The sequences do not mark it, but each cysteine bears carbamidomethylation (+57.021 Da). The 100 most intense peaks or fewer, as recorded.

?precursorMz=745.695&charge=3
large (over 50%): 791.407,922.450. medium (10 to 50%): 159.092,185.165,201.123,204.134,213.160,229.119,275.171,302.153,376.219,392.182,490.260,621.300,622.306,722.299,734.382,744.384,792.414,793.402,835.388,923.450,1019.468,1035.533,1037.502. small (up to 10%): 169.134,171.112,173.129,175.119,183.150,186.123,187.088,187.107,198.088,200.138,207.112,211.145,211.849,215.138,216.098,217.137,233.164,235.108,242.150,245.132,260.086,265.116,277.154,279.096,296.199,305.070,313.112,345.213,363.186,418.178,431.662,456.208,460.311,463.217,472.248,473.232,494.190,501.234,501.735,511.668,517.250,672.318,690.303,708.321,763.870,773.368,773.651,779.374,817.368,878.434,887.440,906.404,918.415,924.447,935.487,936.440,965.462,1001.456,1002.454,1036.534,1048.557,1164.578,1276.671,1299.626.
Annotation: 204.13 (y2) | 275.17 (y3) | 376.22 (y4) | 490.26 (y5) | 621.30 (y6) | 734.38 (y7) | 791.41 (y8) | 922.45 (y9) | 1035.53 (y10) | 229.12 (b2) | 392.18 (b3) | 463.22 (b4) | 722.30 (b7) | 835.39 (b8) | 936.44 (b9) | 186.12 (y2-H2O) | 187.11 (y2-NH3) | 472.25 (y5-H2O) | 473.23 (y5-NH3) | 302.15 (y6-H2O++) | 817.37 (b8-H2O) | 918.42 (b9-H2O) | 1019.47 (b10-H2O) | 201.12 (a2) | 171.11 (internal-GL) | 198.09 (internal-NT-H2O) | 207.11 (internal-YA-CO) | 215.14 (internal-LT) | 216.10 (internal-NT) | 217.14 (internal-LM-CO) | 235.11 (internal-YA) | 245.13 (internal-LM) | 260.09 (internal-GSD) | 265.12 (internal-TY) | 277.15 (internal-YL) | 279.10 (internal-DY) | 418.18 (internal-MNTA) | 622.31 (y6 isotope) | 792.41 (y8 isotope) | 923.45 (y9 isotope) | 924.45 (y9 2nd isotope) | 1036.53 (y10 isotope)
Proposed sequence: LDYAGSDLTTYLMGLMNTAGK, probability 99%
Calculated mass: 2234.0599 Da
Explained intensity: 64%
Bond coverage: 15 of 20

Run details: Sample from Ovis aries. The sample: strain: hair sheep. Peptides were generated by digestion with trypsin. Measured on Q Exactive Plus.